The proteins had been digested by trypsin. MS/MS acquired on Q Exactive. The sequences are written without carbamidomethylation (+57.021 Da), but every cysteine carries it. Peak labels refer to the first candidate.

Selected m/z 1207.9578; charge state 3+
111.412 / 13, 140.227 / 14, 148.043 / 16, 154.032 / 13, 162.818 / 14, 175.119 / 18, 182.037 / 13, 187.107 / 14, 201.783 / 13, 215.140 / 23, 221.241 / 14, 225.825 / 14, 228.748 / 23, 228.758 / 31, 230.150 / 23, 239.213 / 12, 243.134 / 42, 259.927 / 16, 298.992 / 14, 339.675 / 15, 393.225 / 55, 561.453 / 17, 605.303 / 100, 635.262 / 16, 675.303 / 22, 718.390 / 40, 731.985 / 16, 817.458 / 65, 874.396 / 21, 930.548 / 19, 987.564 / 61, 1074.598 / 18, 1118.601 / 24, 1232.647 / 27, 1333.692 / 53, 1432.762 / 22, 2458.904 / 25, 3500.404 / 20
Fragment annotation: y5 = 605.30, y7 = 817.46, y9 = 987.56, y3 = 393.23, y12 = 1333.69, b2 = 243.13, y6 = 718.39, y11 = 1232.65, y10 = 1118.60, a2 = 215.14, int(TK) = 230.15, y13 = 1432.76, b6 = 675.30, b8 = 874.40, y8 = 930.55, y1 = 175.12, int(SV) = 187.11
Leading candidate: LEVADM(ox)QAELVTKPSVSVEFVTNMGIVIPDFAR, very likely, 90%
Mass error: +1.3 ppm
Explained intensity: 65%
Cleavages seen: 14 of 32